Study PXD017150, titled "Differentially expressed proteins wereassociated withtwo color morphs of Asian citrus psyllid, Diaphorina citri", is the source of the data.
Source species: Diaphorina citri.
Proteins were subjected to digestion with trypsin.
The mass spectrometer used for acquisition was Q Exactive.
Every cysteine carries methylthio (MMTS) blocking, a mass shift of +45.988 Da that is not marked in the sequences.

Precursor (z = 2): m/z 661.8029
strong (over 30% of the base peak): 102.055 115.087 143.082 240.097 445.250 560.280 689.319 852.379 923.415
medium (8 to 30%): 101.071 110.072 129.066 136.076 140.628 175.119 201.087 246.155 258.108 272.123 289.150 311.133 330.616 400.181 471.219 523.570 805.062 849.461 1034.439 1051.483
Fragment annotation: 175.12 [y1 +R], 246.16 [y2 +A], 445.25 [y4 +AQ], 560.28 [y5 +D], 689.32 [y6 +E], 852.38 [y7 +Y], 923.42 [y8 +A], 1051.48 [y9 +Q], 143.08 [b2 +AA], 272.12 [b3 +E], 400.18 [b4 +Q], 471.22 [b5 +A], 1034.44 [y9-NH3], 115.09 [a2], 201.09 [internal AE], 240.10 [internal EQ-H2O], 258.11 [internal EQ], 101.07 [imm(Q)], 102.06 [imm(E)], 136.08 [imm(Y)]
Possible sequences:
#1 AAEQAYEDAQAR [very strong]
Modified residues: none | Calculated mass: 1321.5899 Da | Explained intensity: 86% | Bonds covered: 9 of 11 | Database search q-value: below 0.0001 | Protein match: Paramyosin, long form (LOC103508718, A0A3Q0IRX6) | Protein positions: 1101-1112 | Order not fixed by the main ion series: A9-Q10